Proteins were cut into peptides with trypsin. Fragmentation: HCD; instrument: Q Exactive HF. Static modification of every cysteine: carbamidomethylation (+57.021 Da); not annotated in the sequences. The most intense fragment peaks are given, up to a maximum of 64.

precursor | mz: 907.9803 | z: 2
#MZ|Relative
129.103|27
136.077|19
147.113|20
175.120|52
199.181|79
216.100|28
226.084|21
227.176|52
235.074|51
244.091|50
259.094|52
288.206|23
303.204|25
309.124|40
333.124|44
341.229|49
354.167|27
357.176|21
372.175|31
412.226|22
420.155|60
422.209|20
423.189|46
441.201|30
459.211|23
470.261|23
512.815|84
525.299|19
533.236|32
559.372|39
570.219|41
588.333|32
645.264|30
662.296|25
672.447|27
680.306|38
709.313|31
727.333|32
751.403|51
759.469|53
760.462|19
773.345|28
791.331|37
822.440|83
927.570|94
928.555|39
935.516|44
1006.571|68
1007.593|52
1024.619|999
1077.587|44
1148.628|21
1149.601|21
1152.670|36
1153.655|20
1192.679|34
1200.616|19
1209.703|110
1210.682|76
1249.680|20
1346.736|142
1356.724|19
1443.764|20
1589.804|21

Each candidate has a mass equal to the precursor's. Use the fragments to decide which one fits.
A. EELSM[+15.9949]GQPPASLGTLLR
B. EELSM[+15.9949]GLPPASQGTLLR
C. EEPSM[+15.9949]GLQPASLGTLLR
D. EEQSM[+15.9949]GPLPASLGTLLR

A = EELSM[+15.9949]GQPPASLGTLLR. Matching the b and y ions to the spectrum gives 15 for A, 9 for B, 6 for C and 6 for D.

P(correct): 99%
Peak labels:
175.120 y1
288.206 y2
672.447 y6
759.469 y7
927.570 y9
1024.619 y10
512.815 y10++
1152.670 y11
1209.703 y12
1356.724 y13
1443.764 y14
259.094 b2
372.175 b3
459.211 b4
791.331 b7
1007.593 y10-NH3
1192.679 y12-NH3
354.167 b3-H2O
441.201 b4-H2O
645.264 b6-H2O
727.333 b7-CH4SO
199.181 LL-CO internal
227.176 LL internal
235.074 SM[+15.9949] internal
333.124 M[+15.9949]GQ internal
420.155 SM[+15.9949]GQ internal